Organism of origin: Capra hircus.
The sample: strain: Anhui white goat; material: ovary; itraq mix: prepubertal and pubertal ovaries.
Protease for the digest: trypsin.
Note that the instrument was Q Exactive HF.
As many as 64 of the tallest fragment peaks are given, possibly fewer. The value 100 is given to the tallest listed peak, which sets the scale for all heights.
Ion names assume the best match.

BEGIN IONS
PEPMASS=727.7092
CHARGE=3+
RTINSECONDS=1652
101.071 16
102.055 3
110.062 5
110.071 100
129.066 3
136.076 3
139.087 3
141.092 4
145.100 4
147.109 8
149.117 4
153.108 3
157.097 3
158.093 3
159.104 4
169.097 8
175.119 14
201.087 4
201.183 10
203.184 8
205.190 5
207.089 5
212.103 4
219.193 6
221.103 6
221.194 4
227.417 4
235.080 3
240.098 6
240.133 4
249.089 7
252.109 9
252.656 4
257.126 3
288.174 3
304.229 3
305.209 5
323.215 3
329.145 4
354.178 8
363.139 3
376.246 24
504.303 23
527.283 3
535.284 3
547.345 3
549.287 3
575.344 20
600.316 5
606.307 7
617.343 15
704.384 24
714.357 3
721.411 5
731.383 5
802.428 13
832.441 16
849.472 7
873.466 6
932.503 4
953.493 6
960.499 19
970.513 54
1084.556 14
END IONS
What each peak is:
y1 +R	175.119
y5	617.343
y6 +N	731.383
y7 +A	802.428
y8 +A	873.466
y9 +P	970.513
y10 +N	1084.556
b1 +(itraq8)-A	376.246
b2 +Q	504.303
b3 +A	575.344
b4 +E	704.384
b5 +Q	832.441
b6 +Q	960.499
b7^2 +H	549.287
b8^2 +N	606.307
y1-NH3	158.093
y5-NH3	600.316
y6-NH3	714.357
y9-NH3	953.493
a3	547.345
a6	932.503
internal-PA	169.097
internal-AE	201.087
internal-NP	212.103
internal-PAA	240.133
internal-HN	252.109
internal-QQ	257.126
internal-QAE	329.145
internal-NPAA	354.178
Imm-Q	101.071
Imm-E	102.055
Imm-H	110.071
Peptide call: (itraq8)-AQAEQQHNPAANPTMIR, firm
Mods: an iTRAQ 8-plex tag on the N-terminus | Formula: C84[13C]7H149N30[15N]O29S | Theoretical neutral mass: 2180.1063 Da | Intensity explained: 75% | Bond coverage: 13 of 16 | Protein match: CCR4-NOT transcription complex subunit 1 (CNOT1, A0A452E3Z9) | Protein positions: 1913-1929 | Protein's organism: Capra hircus | Observed mass: 2180.106 Da